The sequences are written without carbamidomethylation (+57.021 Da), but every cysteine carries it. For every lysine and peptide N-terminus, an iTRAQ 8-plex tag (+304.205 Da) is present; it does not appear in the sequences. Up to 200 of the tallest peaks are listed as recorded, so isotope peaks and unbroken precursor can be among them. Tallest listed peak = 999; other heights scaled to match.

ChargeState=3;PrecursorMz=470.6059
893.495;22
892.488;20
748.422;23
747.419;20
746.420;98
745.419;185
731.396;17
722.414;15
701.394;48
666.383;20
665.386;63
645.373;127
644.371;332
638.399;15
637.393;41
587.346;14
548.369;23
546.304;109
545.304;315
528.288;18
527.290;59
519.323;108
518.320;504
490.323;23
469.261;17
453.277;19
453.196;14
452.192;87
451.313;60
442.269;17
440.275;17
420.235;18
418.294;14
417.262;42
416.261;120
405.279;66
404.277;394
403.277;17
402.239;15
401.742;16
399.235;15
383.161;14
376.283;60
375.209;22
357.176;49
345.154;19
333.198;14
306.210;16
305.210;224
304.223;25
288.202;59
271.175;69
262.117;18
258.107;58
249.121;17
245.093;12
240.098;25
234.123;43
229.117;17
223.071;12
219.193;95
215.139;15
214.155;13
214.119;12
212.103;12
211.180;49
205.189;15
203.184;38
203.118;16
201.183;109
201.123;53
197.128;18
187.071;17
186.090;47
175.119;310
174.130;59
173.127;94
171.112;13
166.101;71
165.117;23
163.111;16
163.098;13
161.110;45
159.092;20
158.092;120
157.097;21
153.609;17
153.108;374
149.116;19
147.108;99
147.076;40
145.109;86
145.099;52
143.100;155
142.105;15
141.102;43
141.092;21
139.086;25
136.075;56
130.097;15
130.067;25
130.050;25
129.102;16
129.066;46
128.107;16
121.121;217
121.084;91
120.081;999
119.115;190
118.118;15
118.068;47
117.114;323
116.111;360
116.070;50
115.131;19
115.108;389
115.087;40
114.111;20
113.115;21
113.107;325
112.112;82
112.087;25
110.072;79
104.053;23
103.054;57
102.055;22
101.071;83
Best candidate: unknown
Neutral mass: 1408.796 Da

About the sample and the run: The protease here was trypsin. MS used: Q Exactive.